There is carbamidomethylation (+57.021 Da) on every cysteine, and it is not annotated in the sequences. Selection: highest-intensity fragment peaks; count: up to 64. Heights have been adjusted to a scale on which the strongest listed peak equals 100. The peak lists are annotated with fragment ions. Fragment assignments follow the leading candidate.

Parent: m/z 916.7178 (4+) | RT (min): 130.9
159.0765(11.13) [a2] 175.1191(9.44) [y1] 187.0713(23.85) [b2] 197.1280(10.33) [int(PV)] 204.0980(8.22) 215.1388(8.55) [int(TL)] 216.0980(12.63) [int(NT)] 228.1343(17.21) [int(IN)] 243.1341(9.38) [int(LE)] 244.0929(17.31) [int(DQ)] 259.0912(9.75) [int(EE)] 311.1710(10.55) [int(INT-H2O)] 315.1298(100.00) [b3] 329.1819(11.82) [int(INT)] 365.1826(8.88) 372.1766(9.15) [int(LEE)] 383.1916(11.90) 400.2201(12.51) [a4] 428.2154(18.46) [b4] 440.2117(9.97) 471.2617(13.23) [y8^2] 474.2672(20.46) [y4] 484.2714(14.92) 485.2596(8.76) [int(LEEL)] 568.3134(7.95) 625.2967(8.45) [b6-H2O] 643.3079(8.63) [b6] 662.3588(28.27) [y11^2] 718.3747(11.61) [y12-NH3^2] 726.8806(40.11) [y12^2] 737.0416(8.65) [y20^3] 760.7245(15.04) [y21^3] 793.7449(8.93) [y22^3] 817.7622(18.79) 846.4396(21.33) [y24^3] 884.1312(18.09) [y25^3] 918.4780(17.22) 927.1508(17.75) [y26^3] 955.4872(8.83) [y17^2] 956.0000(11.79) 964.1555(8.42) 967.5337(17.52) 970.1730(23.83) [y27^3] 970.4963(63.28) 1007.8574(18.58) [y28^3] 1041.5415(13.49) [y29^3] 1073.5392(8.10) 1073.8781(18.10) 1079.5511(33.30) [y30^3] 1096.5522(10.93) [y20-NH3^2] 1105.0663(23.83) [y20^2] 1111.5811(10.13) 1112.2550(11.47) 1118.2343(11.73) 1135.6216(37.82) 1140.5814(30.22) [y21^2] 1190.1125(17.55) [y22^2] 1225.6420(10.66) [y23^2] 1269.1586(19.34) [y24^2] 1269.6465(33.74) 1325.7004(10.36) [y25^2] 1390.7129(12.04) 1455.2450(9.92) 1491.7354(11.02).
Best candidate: ADQINTLEELSAVAGLESLAADEPREPVRDELGR (50%); else ADQINTLEELSAVAGLETVAADEPREPVRDELGR (45%)
Another sequence also explains some of the peaks.

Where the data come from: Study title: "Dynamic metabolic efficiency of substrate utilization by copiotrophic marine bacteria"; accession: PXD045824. The study covers Alteromonas macleodii and Ruegeria pomeroyi DSS-3. Protein extracts, tryptic digest; trap and C18 Reprosil-Gold nanoLC column, 190 min formic acid/acetonitrile gradient; Orbitrap Fusion, orbitrap MS1 at 240000 resolution, data-dependent ion-trap MS/MS, label-free. Recorded for this sample: strain: DSS-3; material: cells; medium: acetate. Cleaved with trypsin. Analysis was carried out on Orbitrap Fusion.